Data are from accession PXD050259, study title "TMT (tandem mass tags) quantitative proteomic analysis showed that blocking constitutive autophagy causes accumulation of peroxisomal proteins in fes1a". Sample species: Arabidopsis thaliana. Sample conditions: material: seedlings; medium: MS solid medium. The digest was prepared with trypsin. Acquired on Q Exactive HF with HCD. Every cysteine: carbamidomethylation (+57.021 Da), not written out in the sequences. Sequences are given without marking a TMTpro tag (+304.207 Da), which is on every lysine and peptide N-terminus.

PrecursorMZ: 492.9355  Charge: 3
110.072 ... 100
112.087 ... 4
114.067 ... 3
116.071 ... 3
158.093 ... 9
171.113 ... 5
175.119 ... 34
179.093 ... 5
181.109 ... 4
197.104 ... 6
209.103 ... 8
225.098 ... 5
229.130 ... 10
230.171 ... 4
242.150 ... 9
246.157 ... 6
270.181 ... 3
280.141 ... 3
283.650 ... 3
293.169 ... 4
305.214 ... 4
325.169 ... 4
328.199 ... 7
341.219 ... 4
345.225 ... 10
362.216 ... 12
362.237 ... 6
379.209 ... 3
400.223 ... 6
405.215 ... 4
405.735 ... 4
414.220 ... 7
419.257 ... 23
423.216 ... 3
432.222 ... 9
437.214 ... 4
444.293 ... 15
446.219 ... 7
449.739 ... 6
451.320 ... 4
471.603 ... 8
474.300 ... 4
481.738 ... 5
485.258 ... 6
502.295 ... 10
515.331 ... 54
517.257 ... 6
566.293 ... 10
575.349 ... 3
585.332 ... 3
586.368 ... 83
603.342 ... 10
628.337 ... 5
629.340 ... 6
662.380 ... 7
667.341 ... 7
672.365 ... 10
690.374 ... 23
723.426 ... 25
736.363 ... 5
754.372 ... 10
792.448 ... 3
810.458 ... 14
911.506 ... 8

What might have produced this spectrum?
GGM[Oxidation]TSHAAVVAR
Confidence in the match: near certain, 99%

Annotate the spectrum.
110.072 -> imm H, 112.087 -> imm R-NH3, 158.093 -> y1-NH3, 171.113 -> int(AV), 175.119 -> y1, 181.109 -> int(HA-CO), 197.104 -> int(SH-CO), 209.103 -> int(HA), 225.098 -> int(SH), 229.130 -> y2-NH3, 242.150 -> int(AAV), 246.157 -> y2, 270.181 -> int(AVV), 280.141 -> int(HAA), 305.214 -> whole tag, 328.199 -> y3-NH3, 341.219 -> int(AAVV), 345.225 -> y3, 362.216 -> y7 2+, 362.237 -> b1, 379.209 -> int(HAAV), 405.735 -> y8 2+, 419.257 -> b2, 437.214 -> b6-H2O 2+, 444.293 -> y4, 446.219 -> b6 2+, 471.603 -> prec-CH4SO 3+, 481.738 -> b7 2+, 502.295 -> b3-CH4SO, 515.331 -> y5, 517.257 -> b8 2+, 566.293 -> b3, 586.368 -> y6, 603.342 -> b4-CH4SO, 667.341 -> b4, 690.374 -> b5-CH4SO, 723.426 -> y7, 736.363 -> b5-H2O, 754.372 -> b5, 792.448 -> y8-H2O, 810.458 -> y8, 911.506 -> y9

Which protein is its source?
Pyruvate, phosphate dikinase 1, chloroplastic (PPDK, O23404), residues 540 to 551 (other genes whose proteins hold it: 3).

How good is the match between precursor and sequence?
Theory gives m/z 492.9353; the error is then +0.5 ppm.

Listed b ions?
b1, b2, b3, b4, b5, b6, b7 and b8.

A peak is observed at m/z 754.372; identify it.
What appears at m/z 754.372 is b5, namely the first 5 residues (GGMTS), charge 1+.